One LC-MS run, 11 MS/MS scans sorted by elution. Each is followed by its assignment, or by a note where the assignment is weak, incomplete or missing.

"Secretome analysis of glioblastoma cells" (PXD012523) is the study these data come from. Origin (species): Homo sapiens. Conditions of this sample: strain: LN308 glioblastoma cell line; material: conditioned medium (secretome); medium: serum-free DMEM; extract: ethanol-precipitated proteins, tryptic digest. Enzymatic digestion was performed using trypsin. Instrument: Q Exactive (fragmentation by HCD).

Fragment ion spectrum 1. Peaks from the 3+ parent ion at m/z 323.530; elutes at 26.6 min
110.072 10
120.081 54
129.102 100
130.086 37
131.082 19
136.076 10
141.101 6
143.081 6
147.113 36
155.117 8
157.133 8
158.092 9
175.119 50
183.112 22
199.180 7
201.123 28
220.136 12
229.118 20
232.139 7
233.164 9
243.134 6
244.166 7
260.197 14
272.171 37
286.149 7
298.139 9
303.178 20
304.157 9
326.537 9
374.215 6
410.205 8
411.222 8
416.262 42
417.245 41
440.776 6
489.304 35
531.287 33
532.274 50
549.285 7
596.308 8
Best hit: no confident match

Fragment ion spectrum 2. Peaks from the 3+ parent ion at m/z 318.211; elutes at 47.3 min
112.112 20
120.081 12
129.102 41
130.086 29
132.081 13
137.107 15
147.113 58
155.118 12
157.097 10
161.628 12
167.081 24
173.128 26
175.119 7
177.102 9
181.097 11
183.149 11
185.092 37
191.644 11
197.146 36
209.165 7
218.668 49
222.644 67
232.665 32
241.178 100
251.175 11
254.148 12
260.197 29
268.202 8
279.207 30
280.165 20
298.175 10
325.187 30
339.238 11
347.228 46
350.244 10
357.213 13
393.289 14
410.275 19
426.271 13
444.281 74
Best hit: (+26)-IKAAVPSIK
Estimated probability: 85%
Competing matches: other, 15%
Calculated mass: 951.6117 Da | Protein: Phosphoglycerate kinase 1 (PGK1, P00558) | Species: Homo sapiens | Residues whose order the peaks leave open: I1-K2
Matched peaks: a(1) at 112.112 | y(1)-H2O at 129.102 | y(1)-NH3 at 130.086 | y(1) at 147.113 | y(4) 2+ at 222.644 | b(2)-NH3 at 251.175 | y(2) at 260.197 | b(2) at 268.202 | internal PSI-H2O at 280.165 | internal PSI at 298.175 | b(3) at 339.238 | y(3) at 347.228 | b(4) at 410.275 | y(4)-H2O at 426.271 | y(4) at 444.281

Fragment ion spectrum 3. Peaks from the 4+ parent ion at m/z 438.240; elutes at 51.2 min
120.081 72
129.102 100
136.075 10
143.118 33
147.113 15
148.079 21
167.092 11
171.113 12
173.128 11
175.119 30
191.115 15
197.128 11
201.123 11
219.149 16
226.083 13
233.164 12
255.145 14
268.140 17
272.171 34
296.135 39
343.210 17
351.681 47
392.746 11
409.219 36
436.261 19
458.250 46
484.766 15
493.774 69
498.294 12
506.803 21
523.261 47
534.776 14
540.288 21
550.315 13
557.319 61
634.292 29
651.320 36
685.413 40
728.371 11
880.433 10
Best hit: H(cam)TLNQIDSVKVWPR
Estimated probability: 40%
Competing matches: (cam)-HTLNQIDSVKVWPR, 30%; other, 30%
Matched peaks (top candidate): a(1) at 167.092 | y(1) at 175.119 | y(2)-NH3 at 255.145 | a(2) at 268.140 | y(2) at 272.171 | b(2) at 296.135 | y(5) 2+ at 343.210 | y(6) 2+ at 392.746 | b(3) at 409.219 | y(7) 2+ at 436.261 | y(3) at 458.250 | y(8)-H2O 2+ at 484.766 | y(8) 2+ at 493.774 | b(4) at 523.261 | y(4)-NH3 at 540.288 | y(9) 2+ at 550.315 | y(4) at 557.319 | b(5)-NH3 at 634.292 | b(5) at 651.320 | y(5) at 685.413

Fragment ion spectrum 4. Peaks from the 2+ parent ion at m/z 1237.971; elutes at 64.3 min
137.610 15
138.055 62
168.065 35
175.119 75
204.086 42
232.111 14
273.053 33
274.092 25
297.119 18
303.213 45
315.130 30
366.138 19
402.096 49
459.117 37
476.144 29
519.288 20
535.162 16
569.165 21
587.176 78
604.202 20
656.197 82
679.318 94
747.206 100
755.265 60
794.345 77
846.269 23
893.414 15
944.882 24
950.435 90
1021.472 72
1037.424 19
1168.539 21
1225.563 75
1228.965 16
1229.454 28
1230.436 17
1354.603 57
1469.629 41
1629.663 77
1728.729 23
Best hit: C(pyrocam)EEGQC(cam)VC(cam)DEGFAGVDC(cam)SEKR
Estimated probability: 75%
Competing matches: other, 25%
Matched peaks: y(1) at 175.119 | b(2) at 273.053 | internal EGQ-H2O at 297.119 | y(2) at 303.213 | internal EGQ at 315.130 | b(3) at 402.096 | b(4) at 459.117 | y(4) at 519.288 | internal C(cam)VC(cam)D at 535.162 | b(5)-H2O at 569.165 | b(5) at 587.176 | y(5) at 679.318 | b(6) at 747.206 | y(6) at 794.345 | b(7) at 846.269 | y(7) at 893.414 | y(16) 2+ at 944.882 | y(8) at 950.435 | y(9) at 1021.472 | y(18) 2+ at 1037.424 | y(10) at 1168.539 | y(11) at 1225.563 | prec-H2O 2+ at 1228.965 | prec-NH3 2+ at 1229.454 | y(12) at 1354.603 | y(13) at 1469.629 | y(14) at 1629.663 | y(15) at 1728.729

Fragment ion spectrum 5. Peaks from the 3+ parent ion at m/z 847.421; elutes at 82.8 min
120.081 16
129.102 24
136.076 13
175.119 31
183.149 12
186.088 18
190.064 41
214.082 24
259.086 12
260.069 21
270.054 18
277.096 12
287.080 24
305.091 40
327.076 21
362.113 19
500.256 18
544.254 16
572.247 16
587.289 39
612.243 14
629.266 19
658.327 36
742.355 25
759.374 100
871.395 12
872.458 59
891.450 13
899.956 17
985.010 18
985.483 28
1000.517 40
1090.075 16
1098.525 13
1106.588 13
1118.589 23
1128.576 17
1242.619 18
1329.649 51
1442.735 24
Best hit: (cam)-C(cam)SGPLGIEGGIISNQQITASSTHR
Estimated probability: 75%
Competing matches: other, 25%
Matched peaks: y(1) at 175.119 | a(1) at 190.064 | a(2) at 277.096 | b(2)-H2O at 287.080 | b(2) at 305.091 | b(3) at 362.113 | y(4) at 500.256 | a(5) at 544.254 | b(5) at 572.247 | y(5) at 587.289 | b(6) at 629.266 | y(6) at 658.327 | b(7) at 742.355 | y(7) at 759.374 | b(8) at 871.395 | y(8) at 872.458 | y(17)-NH3 2+ at 891.450 | y(17) 2+ at 899.956 | y(19) 2+ at 985.010 | y(9) at 1000.517 | y(21) 2+ at 1090.075 | b(11) at 1098.525 | y(22) 2+ at 1118.589 | y(10) at 1128.576 | y(11) at 1242.619 | y(12) at 1329.649 | y(13) at 1442.735

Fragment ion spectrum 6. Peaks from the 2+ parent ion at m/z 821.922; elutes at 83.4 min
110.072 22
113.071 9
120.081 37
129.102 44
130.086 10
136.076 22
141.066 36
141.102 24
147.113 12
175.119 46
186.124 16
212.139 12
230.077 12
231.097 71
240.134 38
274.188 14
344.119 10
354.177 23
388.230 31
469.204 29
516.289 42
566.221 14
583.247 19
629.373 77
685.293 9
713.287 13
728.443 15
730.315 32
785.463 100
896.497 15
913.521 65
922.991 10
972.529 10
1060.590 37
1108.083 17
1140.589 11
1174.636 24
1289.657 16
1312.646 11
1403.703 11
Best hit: (+26)-GGVNDNFQGVLQNVR
Estimated probability: 85%
Competing matches: other, 15%
Calculated mass: 1641.8223 Da | Protein: Thrombospondin-1 (THBS1, P07996) | Species: Homo sapiens | Residues whose order the peaks leave open: G1-G2
Matched peaks: a(2) at 113.071 | immonium F at 120.081 | b(2) at 141.066 | y(1) at 175.119 | a(3) at 212.139 | internal ND at 230.077 | b(3) at 240.134 | y(2) at 274.188 | internal NDN at 344.119 | b(4) at 354.177 | y(3) at 388.230 | b(5) at 469.204 | y(4) at 516.289 | b(6)-NH3 at 566.221 | b(6) at 583.247 | y(5) at 629.373 | b(7)-NH3 at 713.287 | y(6) at 728.443 | b(7) at 730.315 | y(7) at 785.463 | y(8)-NH3 at 896.497 | y(8) at 913.521 | y(9) at 1060.590 | y(10) at 1174.636 | y(11) at 1289.657 | y(12) at 1403.703

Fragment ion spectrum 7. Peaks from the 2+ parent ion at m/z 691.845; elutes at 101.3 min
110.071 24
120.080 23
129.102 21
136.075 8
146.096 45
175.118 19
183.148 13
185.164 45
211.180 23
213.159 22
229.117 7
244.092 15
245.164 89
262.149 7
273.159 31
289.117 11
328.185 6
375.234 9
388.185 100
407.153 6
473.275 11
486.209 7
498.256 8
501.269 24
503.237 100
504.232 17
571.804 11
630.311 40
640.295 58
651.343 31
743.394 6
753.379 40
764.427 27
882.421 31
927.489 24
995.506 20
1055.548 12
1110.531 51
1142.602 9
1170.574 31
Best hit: (+26)-VFDLELHPAC(cam)R
Estimated probability: 90%
Calculated mass: 1381.6813 Da | Protein: Procollagen C-endopeptidase enhancer 1 (PCOLCE, Q15113) | Species: Homo sapiens | Residues whose order the peaks leave open: V1-F2, P8-C10
Matched peaks: immonium H at 110.071 | immonium F at 120.080 | y(1) at 175.118 | internal DL at 229.117 | a(2) at 245.164 | b(2) at 273.159 | b(3) at 388.185 | a(4) at 473.275 | y(4)-NH3 at 486.209 | y(8) 2+ at 498.256 | b(4) at 501.269 | y(4) at 503.237 | b(5) at 630.311 | y(5) at 640.295 | b(6) at 743.394 | y(6) at 753.379 | y(7) at 882.421 | y(8) at 995.506 | y(9) at 1110.531

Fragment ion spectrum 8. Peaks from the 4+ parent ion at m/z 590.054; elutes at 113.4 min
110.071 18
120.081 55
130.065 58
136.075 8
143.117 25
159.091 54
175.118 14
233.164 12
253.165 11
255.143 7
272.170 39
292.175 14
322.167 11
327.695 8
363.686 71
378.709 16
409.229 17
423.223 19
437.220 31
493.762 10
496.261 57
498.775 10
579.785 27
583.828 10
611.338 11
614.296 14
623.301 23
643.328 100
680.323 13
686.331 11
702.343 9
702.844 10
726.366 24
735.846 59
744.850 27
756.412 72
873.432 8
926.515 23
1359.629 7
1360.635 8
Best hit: IRFH(cam)DFLGDSWGILFSHPR
Estimated probability: 45%
Competing matches: (cam)-IRFHDFLGDSWGILFSHPR, 25%; other, 30%
Matched peaks (top candidate): immonium H at 110.071 | immonium F at 120.081 | immonium W at 159.091 | y(1) at 175.118 | b(2)-NH3 at 253.165 | y(2)-NH3 at 255.143 | y(2) at 272.170 | y(5) 2+ at 322.167 | b(5) 2+ at 363.686 | y(6) 2+ at 378.709 | y(3) at 409.229 | b(6) 2+ at 437.220 | b(7) 2+ at 493.762 | y(4) at 496.261 | b(9) 2+ at 579.785 | b(4) at 611.338 | b(10)-H2O 2+ at 614.296 | b(10) 2+ at 623.301 | y(5) at 643.328 | b(5) at 726.366 | b(12)-H2O 2+ at 735.846 | b(12) 2+ at 744.850 | y(6) at 756.412 | b(6) at 873.432 | y(8) at 926.515

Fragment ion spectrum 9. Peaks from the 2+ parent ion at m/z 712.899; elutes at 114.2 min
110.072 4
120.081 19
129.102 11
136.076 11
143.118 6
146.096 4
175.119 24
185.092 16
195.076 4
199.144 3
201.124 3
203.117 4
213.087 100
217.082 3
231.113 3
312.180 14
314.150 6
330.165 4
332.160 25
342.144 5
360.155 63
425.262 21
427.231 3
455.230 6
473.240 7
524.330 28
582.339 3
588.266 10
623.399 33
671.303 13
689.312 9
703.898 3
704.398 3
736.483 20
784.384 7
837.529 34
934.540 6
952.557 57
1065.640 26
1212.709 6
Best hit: (+26)-EGFLDTLVVLHR
Estimated probability: 90%
Calculated mass: 1423.7823 Da | Residues whose order the peaks leave open: E1-G2
Matched peaks: immonium H at 110.072 | immonium F at 120.081 | y(1) at 175.119 | a(2) at 185.092 | b(2)-H2O at 195.076 | internal VV at 199.144 | b(2) at 213.087 | internal DT at 217.082 | y(2) at 312.180 | internal LDT at 330.165 | a(3) at 332.160 | b(3)-H2O at 342.144 | b(3) at 360.155 | y(3) at 425.262 | b(4)-H2O at 455.230 | b(4) at 473.240 | y(4) at 524.330 | b(5) at 588.266 | y(5) at 623.399 | b(6)-H2O at 671.303 | b(6) at 689.312 | prec-H2O 2+ at 703.898 | prec-H2O 2+ M+1 at 704.398 | y(6) at 736.483 | b(7)-H2O at 784.384 | y(7) at 837.529 | y(8)-H2O at 934.540 | y(8) at 952.557 | y(9) at 1065.640 | y(10) at 1212.709

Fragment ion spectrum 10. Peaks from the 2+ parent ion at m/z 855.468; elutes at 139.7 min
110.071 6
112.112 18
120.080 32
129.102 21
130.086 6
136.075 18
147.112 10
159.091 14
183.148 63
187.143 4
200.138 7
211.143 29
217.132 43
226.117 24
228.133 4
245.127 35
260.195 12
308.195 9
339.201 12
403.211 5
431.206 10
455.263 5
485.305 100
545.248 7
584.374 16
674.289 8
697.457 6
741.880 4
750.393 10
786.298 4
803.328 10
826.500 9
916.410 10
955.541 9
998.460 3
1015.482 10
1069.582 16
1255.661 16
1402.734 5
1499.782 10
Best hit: (+26)-ALPFWNEEIVPQIK
Estimated probability: 85%
Competing matches: other, 15%
Calculated mass: 1708.9188 Da | Residues whose order the peaks leave open: A1-L2, P11-Q12
Matched peaks: immonium F at 120.080 | y(1)-H2O at 129.102 | y(1)-NH3 at 130.086 | y(1) at 147.112 | immonium W at 159.091 | a(2) at 183.148 | b(2) at 211.143 | internal PF-CO at 217.132 | internal PQ at 226.117 | internal PF at 245.127 | y(2) at 260.195 | b(3) at 308.195 | internal PQI at 339.201 | internal PFW at 431.206 | b(4) at 455.263 | y(4) at 485.305 | internal PFWN at 545.248 | y(5) at 584.374 | internal PFWNE at 674.289 | y(6) at 697.457 | y(12)-NH3 2+ at 741.880 | y(12) 2+ at 750.393 | internal PFWNEE at 803.328 | y(7) at 826.500 | y(8) at 955.541 | y(9) at 1069.582 | y(10) at 1255.661 | y(11) at 1402.734 | y(12) at 1499.782

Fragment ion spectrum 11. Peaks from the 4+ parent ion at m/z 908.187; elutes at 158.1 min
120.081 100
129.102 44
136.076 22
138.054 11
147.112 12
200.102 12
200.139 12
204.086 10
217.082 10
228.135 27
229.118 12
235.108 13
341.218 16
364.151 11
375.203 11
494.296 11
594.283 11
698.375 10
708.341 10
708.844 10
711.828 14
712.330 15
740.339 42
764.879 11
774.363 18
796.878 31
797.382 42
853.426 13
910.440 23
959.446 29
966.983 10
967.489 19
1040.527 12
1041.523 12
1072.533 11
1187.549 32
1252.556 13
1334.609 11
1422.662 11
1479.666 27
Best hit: KLDTNSDGQLDFSEFLNLIGGLAM(ox)AC(cam)H(cam)DSFLK
Estimated probability: 35%
Competing matches: other, 65%
Matched peaks: immonium F at 120.081 | y(1)-H2O at 129.102 | y(1) at 147.112 | internal LN-CO at 200.139 | internal DT at 217.082 | internal LN at 228.135 | internal LD at 229.118 | internal FS at 235.108 | internal LNL at 341.218 | internal FSE at 364.151 | internal FLN at 375.203 | y(4) at 494.296 | b(11) 2+ at 594.283 | y(13)-CH4SO 2+ at 708.341 | y(13)-CH4SO 2+ M+1 at 708.844 | y(12) 2+ at 711.828 | y(12) 2+ M+1 at 712.330 | y(13) 2+ at 740.339 | y(14)-CH4SO 2+ at 764.879 | b(7) at 774.363 | y(14) 2+ at 796.878 | y(14) 2+ M+1 at 797.382 | y(15) 2+ at 853.426 | y(16) 2+ at 910.440 | b(9) at 959.446 | y(17) 2+ at 966.983 | y(17) 2+ M+1 at 967.489 | y(18) 2+ at 1040.527 | b(10) at 1072.533 | b(11) at 1187.549 | y(10) at 1252.556 | b(12) at 1334.609 | y(12) at 1422.662 | y(13) at 1479.666